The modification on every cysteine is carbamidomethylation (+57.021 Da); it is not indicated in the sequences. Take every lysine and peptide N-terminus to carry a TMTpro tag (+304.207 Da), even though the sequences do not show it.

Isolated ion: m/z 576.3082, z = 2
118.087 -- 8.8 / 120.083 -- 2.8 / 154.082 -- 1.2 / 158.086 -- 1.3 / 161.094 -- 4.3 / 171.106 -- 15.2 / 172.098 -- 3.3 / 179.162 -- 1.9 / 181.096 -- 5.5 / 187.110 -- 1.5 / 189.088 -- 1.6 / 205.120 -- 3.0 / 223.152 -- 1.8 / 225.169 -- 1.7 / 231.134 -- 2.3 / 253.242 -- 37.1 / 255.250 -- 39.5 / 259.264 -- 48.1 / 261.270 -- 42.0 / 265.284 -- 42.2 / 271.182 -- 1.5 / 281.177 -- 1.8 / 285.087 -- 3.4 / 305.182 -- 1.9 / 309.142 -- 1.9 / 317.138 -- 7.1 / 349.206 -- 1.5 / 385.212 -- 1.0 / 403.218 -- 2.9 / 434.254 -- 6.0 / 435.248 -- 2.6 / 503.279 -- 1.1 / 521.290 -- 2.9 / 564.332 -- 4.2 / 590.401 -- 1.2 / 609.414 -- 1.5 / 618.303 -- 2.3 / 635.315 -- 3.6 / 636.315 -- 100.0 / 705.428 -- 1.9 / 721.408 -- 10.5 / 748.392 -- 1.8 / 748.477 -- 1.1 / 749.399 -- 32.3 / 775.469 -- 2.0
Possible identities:
#1 ESDIPTSV 0.99
Theoretical neutral mass: 1150.6042 Da | Matched intensity: 37% | Backbone bonds with an ion: 6 of 7
Peak identities:
* 636.315 = b3
* 749.399 = b4
* 721.408 = a4
* 118.087 = y1
* 434.254 = b1
* 205.120 = y2
* 521.290 = b2
* 403.218 = y4
* 618.303 = b3-18
* 187.110 = y2-18
* 503.279 = b2-18
* 385.212 = y4-18

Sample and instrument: Sample source (organism): Cricetulus griseus. Sample details: run type: fraction series; strain: CHO-K1 GS; material: cells; extract: tryptic peptides, high pH reversed-phase fraction; fraction: fraction 1. Digestion enzyme: trypsin. Run on timsTOF Pro.